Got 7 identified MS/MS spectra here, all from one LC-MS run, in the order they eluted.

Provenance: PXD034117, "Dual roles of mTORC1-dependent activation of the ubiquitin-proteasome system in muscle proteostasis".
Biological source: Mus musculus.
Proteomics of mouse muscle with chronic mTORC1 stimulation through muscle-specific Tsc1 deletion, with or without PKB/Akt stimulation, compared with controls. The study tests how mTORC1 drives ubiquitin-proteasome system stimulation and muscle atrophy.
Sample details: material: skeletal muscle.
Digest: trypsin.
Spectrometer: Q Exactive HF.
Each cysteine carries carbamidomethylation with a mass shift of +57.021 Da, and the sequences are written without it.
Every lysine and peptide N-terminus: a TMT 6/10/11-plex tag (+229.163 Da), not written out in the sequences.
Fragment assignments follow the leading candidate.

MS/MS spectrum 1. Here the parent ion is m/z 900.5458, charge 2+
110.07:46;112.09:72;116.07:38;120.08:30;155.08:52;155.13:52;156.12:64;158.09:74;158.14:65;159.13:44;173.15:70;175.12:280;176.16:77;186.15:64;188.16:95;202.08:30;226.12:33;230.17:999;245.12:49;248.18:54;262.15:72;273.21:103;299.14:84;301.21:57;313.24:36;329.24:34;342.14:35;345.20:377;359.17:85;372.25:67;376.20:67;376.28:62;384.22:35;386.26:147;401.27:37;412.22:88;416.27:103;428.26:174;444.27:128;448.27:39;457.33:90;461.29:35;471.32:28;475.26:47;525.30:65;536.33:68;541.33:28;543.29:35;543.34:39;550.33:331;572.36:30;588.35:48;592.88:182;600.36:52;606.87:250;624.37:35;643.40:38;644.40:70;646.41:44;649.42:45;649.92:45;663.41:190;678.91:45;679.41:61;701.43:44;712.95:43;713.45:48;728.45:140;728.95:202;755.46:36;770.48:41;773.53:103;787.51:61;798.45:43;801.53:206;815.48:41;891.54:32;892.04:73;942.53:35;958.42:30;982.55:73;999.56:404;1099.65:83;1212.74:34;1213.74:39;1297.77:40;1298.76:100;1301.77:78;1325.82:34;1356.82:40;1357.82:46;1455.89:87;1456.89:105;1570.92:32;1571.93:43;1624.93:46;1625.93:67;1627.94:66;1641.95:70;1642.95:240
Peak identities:
* 175.12 = y1 +R
* 262.15 = y2 +S
* 376.20 = y3 +N
* 475.26 = y4 +V
* 588.35 = y5 +L
* 701.43 = y6 +I
* 815.48 = y7 +N
* 999.56 = y9 +PS
* 1356.82 = y10 +K
* 678.91 = y10++
* 1455.89 = y11 +V
* 728.45 = y11++
* 345.20 = b1 +D
* 444.27 = b2 +V
* 801.53 = b3 +K
* 1099.65 = b6 +PSN
* 550.33 = b6++
* 1212.74 = b7 +I
* 606.87 = b7++
* 1325.82 = b8 +L
* 663.41 = b8++
* 712.95 = b9++ +V
* 158.09 = y1-NH3
* 245.12 = y2-NH3
* 359.17 = y3-NH3
* 798.45 = y7-NH3
* 541.33 = b6-H2O++
* 416.27 = a2
* 773.53 = a3
* 891.54 = p-H2O++
* 892.04 = p-NH3++
* 202.08 = internal SN
* 299.14 = internal PSN
* 412.22 = internal PSNI
* 457.33 = internal VK
* 525.30 = internal PSNIL
* 624.37 = internal PSNILV
* 112.09 = imm R-NH3
* 230.17 = intact tag
* 679.41 = y10++ M+1
* 713.45 = b9++ M+1
* 728.95 = y11++ M+1
* 1213.74 = b7 M+1
* 1357.82 = y10 M+1
* 1456.89 = y11 M+1
Peptide candidates:
1) DVKPSNILVNSR (confidence 0.99)

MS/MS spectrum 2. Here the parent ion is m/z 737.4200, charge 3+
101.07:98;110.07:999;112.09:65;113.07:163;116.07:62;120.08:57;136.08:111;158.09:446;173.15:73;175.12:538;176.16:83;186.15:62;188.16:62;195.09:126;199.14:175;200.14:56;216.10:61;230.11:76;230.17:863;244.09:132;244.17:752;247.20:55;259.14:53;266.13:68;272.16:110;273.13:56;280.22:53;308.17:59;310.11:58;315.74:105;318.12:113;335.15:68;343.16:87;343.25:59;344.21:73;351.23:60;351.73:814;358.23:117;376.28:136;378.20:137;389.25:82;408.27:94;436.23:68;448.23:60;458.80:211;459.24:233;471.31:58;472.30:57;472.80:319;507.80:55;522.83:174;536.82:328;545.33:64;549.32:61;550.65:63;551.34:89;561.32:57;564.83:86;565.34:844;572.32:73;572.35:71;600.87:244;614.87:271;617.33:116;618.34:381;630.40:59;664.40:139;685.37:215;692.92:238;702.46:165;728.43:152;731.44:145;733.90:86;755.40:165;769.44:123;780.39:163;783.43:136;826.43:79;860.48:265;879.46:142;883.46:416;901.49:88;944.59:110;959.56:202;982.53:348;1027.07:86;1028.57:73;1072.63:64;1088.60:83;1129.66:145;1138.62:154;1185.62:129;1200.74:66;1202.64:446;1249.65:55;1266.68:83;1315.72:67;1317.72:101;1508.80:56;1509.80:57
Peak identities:
* 175.12 = y1 +R
* 335.15 = y2 +C
* 448.23 = y3 +L
* 561.32 = y4 +L
* 618.34 = y5 +G
* 755.40 = y6 +H
* 378.20 = y6++
* 826.43 = y7 +A
* 883.46 = y8 +G
* 982.53 = y9 +V
* 1138.62 = y11 +GV
* 1266.68 = y12 +Q
* 1508.80 = y14 +LE
* 702.46 = b2 +KD
* 351.73 = b2++
* 408.27 = b3++ +L
* 944.59 = b4 +E
* 472.80 = b4++
* 1072.63 = b5 +Q
* 536.82 = b5++
* 1129.66 = b6 +G
* 565.34 = b6++
* 614.87 = b7++ +V
* 664.40 = b8++ +V
* 692.92 = b9++ +G
* 728.43 = b10++ +A
* 158.09 = y1-NH3
* 318.12 = y2-NH3
* 1249.65 = y12-NH3
* 195.09 = internal HG
* 199.14 = internal VV
* 266.13 = internal GAH
* 308.17 = internal HGL
* 101.07 = imm Q
* 110.07 = imm H
* 112.09 = imm R-NH3
* 230.17 = intact tag
* 1509.80 = y14 M+1
Peptide candidates:
1) KDLEQGVVGAHGLLCR (confidence 0.90)

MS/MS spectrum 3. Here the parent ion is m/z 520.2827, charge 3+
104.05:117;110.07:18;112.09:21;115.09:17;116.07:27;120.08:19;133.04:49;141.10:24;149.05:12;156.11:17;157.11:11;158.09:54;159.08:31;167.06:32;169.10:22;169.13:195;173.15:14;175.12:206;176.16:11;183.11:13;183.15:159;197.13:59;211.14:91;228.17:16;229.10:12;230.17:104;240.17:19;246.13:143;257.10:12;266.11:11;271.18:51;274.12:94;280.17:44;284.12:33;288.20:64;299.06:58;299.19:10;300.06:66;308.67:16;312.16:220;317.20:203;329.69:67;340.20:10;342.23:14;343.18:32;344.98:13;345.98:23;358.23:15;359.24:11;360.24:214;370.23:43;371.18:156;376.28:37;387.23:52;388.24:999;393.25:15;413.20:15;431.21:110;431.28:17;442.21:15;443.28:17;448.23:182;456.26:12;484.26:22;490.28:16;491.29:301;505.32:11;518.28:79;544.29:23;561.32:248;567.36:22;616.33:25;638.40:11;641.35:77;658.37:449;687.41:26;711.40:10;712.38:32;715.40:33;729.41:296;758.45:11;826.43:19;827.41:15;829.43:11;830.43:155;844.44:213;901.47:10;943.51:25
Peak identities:
* 175.12 = y1 +R
* 288.20 = y2 +L
* 448.23 = y3 +C
* 561.32 = y4 +L
* 658.37 = y5 +P
* 329.69 = y5++
* 729.41 = y6 +A
* 844.44 = y7 +D
* 943.51 = y8 +V
* 317.20 = b1 +S
* 388.24 = b2 +A
* 616.33 = b4 +MP
* 715.40 = b5 +V
* 830.43 = b6 +D
* 901.47 = b7 +A
* 157.11 = y1-H2O
* 158.09 = y1-NH3
* 271.18 = y2-NH3
* 431.21 = y3-NH3
* 544.29 = y4-NH3
* 641.35 = y5-NH3
* 712.38 = y6-NH3
* 826.43 = y7-H2O
* 827.41 = y7-NH3
* 370.23 = b2-H2O
* 360.24 = a2
* 491.29 = a3
* 687.41 = a5
* 141.10 = internal AP-CO
* 169.10 = internal AP
* 169.13 = internal PV-CO
* 183.15 = internal PL-CO
* 197.13 = internal PV
* 211.14 = internal PL
* 229.10 = internal MP
* 246.13 = internal LC-CO
* 274.12 = internal LC
* 284.12 = internal DAP
* 312.16 = internal PVD
* 371.18 = internal PLC
* 442.21 = internal APLC
* 484.26 = internal PLCL
* 104.05 = imm M
* 112.09 = imm R-NH3
* 133.04 = imm C(cam)
* 230.17 = intact tag
Peptide candidates:
1) SAMPVDAPLCLR (confidence 0.99)

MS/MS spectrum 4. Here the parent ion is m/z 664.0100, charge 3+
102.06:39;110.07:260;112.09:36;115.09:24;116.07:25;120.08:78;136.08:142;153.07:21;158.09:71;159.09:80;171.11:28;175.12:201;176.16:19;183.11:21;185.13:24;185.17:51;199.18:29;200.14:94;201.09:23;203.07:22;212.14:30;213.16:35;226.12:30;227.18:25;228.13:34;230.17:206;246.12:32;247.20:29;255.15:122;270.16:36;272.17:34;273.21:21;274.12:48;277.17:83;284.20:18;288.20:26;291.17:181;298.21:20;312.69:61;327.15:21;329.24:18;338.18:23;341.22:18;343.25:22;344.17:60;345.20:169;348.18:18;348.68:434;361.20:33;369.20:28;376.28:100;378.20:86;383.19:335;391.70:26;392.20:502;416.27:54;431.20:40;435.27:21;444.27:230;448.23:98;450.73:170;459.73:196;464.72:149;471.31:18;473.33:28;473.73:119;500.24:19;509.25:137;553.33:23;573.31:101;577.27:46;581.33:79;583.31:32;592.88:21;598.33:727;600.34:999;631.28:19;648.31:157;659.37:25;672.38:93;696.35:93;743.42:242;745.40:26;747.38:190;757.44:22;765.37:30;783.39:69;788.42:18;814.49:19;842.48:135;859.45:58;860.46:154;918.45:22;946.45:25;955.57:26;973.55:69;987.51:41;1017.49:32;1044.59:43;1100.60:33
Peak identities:
* 175.12 = y1 +R
* 361.20 = y2 +W
* 448.23 = y3 +S
* 577.27 = y4 +E
* 648.31 = y5 +A
* 747.38 = y6 +V
* 860.46 = y7 +L
* 973.55 = y8 +L
* 1044.59 = y9 +A
* 345.20 = b1 +D
* 444.27 = b2 +V
* 581.33 = b3 +H
* 291.17 = b3++
* 696.35 = b4 +D
* 348.68 = b4++
* 783.39 = b5 +S
* 392.20 = b5++
* 946.45 = b6 +Y
* 473.73 = b6++
* 1017.49 = b7 +A
* 509.25 = b7++
* 158.09 = y1-NH3
* 344.17 = y2-NH3
* 431.20 = y3-NH3
* 631.28 = y5-NH3
* 765.37 = b5-H2O
* 383.19 = b5-H2O++
* 464.72 = b6-H2O++
* 500.24 = b7-H2O++
* 416.27 = a2
* 553.33 = a3
* 918.45 = a6
* 171.11 = internal VA
* 185.13 = internal AL
* 185.17 = internal LV-CO
* 199.18 = internal LL-CO
* 201.09 = internal AE
* 203.07 = internal DS
* 213.16 = internal LV
* 227.18 = internal LL
* 246.12 = internal SW-CO
* 274.12 = internal SW
* 284.20 = internal LVA
* 298.21 = internal ALL
* 102.06 = imm E
* 110.07 = imm H
* 112.09 = imm R-NH3
* 136.08 = imm Y
* 159.09 = imm W
* 230.17 = intact tag
Peptide candidates:
1) DVHDSYALLVAESWR (confidence 0.90)

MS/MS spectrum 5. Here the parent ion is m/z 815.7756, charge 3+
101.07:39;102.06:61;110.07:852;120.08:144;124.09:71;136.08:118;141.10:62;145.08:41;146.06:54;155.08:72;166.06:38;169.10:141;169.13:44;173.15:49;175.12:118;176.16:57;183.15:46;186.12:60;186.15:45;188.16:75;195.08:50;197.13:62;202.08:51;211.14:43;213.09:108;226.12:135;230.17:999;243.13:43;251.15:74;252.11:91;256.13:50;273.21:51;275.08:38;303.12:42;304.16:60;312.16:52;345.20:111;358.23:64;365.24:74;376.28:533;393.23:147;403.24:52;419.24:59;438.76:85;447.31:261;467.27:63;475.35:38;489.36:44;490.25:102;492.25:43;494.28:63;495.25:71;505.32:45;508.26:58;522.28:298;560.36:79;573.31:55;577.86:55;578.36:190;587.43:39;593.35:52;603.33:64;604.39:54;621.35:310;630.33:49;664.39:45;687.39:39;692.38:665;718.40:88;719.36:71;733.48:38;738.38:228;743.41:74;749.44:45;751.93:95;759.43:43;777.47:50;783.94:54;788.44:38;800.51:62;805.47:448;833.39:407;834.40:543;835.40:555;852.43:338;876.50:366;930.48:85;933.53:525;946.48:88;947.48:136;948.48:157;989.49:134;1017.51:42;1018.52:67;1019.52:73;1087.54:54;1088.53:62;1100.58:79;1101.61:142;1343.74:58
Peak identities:
* 376.28 = y1 +K
* 447.31 = y2 +A
* 578.36 = y3 +M
* 738.38 = y4 +C
* 852.43 = y5 +N
* 989.49 = y6 +H
* 495.25 = y6++
* 393.23 = b1 +Y
* 522.28 = b2 +E
* 621.35 = b3 +V
* 692.38 = b4 +A
* 805.47 = b5 +L
* 876.50 = b6 +A
* 933.53 = b7 +G
* 1101.61 = b9 +PA
* 1343.74 = b11 +LE
* 835.40 = y5-NH3
* 603.33 = b3-H2O
* 788.44 = b13-H2O++
* 365.24 = a1
* 494.28 = a2
* 593.35 = a3
* 664.39 = a4
* 777.47 = a5
* 141.10 = internal PA-CO
* 155.08 = internal GP
* 169.10 = internal PA
* 226.12 = internal AGP
* 243.13 = internal LE
* 251.15 = internal LH
* 252.11 = internal HN
* 275.08 = internal NC
* 102.06 = imm E
* 110.07 = imm H
* 136.08 = imm Y
* 230.17 = intact tag
Peptide candidates:
1) YEVALAGPALELHNCMAK (confidence 0.99)

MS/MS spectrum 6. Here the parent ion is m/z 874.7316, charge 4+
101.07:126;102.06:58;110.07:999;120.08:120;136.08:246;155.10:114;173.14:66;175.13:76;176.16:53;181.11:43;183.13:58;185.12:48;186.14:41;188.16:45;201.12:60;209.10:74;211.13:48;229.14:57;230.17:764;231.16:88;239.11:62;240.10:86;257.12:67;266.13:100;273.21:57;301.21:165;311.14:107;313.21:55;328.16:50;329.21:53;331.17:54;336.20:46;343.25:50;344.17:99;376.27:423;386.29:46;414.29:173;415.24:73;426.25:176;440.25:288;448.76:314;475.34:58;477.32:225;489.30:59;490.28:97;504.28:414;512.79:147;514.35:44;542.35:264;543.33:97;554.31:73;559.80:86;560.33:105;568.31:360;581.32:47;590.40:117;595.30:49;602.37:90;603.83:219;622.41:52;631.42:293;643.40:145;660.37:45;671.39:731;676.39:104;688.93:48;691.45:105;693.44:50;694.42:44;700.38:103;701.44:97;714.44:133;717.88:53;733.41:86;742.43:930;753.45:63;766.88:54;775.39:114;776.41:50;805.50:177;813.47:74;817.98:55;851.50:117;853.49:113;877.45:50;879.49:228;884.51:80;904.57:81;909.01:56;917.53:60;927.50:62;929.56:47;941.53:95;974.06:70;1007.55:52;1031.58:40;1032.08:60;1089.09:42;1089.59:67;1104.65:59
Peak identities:
* 477.32 = y2 +TK
* 691.45 = y4 +TL
* 805.50 = y5 +N
* 904.57 = y6 +V
* 631.42 = y7++ +K
* 688.93 = y8++ +D
* 753.45 = y9++ +E
* 817.98 = y10++ +E
* 853.49 = y11++ +A
* 917.53 = y12++ +Q
* 974.06 = y13++ +L
* 1031.58 = y14++ +D
* 1089.09 = y15++ +D
* 301.21 = b1 +A
* 414.29 = b2 +L
* 542.35 = b3 +Q
* 671.39 = b4 +E
* 742.43 = b5 +A
* 879.49 = b6 +H
* 440.25 = b6++
* 1007.55 = b7 +Q
* 504.28 = b7++
* 568.31 = b8++ +Q
* 603.83 = b9++ +A
* 660.37 = b10++ +L
* 717.88 = b11++ +D
* 775.39 = b12++ +D
* 622.41 = y7-H2O++
* 909.01 = y12-NH3++
* 559.80 = b8-NH3++
* 766.88 = b12-NH3++
* 273.21 = a1
* 386.29 = a2
* 643.40 = a4
* 714.44 = a5
* 851.50 = a6
* 181.11 = internal AH-CO
* 209.10 = internal AH
* 257.12 = internal QQ
* 266.13 = internal HQ
* 328.16 = internal QQA
* 102.06 = imm E
* 110.07 = imm H
* 230.17 = intact tag
* 1032.08 = y14++ M+1
* 1089.59 = y15++ M+1
Peptide candidates:
1) ALQEAHQQALDDLQAEEDKVNTLTK (confidence 0.99)

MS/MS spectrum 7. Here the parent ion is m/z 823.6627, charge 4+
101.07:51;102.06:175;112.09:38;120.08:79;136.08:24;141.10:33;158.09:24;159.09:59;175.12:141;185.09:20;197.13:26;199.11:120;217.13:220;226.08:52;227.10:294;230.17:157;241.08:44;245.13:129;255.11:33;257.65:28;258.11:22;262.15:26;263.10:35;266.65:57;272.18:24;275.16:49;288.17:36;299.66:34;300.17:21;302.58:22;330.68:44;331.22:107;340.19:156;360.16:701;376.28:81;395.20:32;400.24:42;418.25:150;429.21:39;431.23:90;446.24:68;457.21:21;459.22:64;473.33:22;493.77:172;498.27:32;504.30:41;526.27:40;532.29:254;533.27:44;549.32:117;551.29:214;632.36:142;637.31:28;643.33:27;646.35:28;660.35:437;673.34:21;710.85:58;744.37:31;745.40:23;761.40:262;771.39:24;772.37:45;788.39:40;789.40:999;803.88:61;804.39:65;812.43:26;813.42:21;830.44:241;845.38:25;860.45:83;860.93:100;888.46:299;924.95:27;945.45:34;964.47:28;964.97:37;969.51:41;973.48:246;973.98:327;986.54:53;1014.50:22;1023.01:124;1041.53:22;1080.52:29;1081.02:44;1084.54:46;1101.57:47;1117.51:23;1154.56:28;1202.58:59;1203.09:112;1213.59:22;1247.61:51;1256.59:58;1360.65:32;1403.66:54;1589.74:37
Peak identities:
* 175.12 = y1 +R
* 262.15 = y2 +S
* 446.24 = y4 +PS
* 533.27 = y5 +S
* 646.35 = y6 +L
* 830.44 = y8 +PS
* 986.54 = y9 +R
* 493.77 = y9++
* 1101.57 = y10 +D
* 551.29 = y10++
* 637.31 = y12++ +GD
* 710.85 = y13++ +F
* 803.88 = y14++ +W
* 924.95 = y16++ +EL
* 973.48 = y17++ +P
* 1023.01 = y18++ +V
* 1080.52 = y19++ +D
* 1202.58 = y21++ +PF
* 331.22 = b1 +T
* 418.25 = b2 +S
* 532.29 = b3 +N
* 660.35 = b4 +Q
* 789.40 = b5 +E
* 888.46 = b6 +V
* 1247.61 = b9 +PFD
* 158.09 = y1-NH3
* 429.21 = y4-NH3
* 812.43 = y8-H2O
* 813.42 = y8-NH3
* 969.51 = y9-NH3
* 1084.54 = y10-NH3
* 1256.59 = y12-NH3
* 1403.66 = y13-NH3
* 1589.74 = y14-NH3
* 964.47 = y17-H2O++
* 964.97 = y17-NH3++
* 1014.50 = y18-NH3++
* 400.24 = b2-H2O
* 643.33 = b4-NH3
* 771.39 = b5-H2O
* 772.37 = b5-NH3
* 504.30 = a3
* 632.36 = a4
* 761.40 = a5
* 185.09 = internal PS
* 197.13 = internal VP
* 199.11 = internal PE-CO
* 217.13 = internal PF-CO
* 227.10 = internal PE
* 245.13 = internal PF
* 258.11 = internal QE
* 263.10 = internal FD
* 272.18 = internal LW-CO
* 300.17 = internal LW
* 340.19 = internal PEL
* 360.16 = internal PFD
* 459.22 = internal VPFD
* 526.27 = internal PELW
* 673.34 = internal PELWF
* 101.07 = imm Q
* 102.06 = imm E
* 112.09 = imm R-NH3
* 120.08 = imm F
* 159.09 = imm W
* 230.17 = intact tag
* 804.39 = y14++ M+1
* 973.98 = y17++ M+1
* 1081.02 = y19++ M+1
* 1203.09 = y21++ M+1
Peptide candidates:
1) TSNQEVPFDVPELWFGDDRPSLSPSSR (confidence 0.99)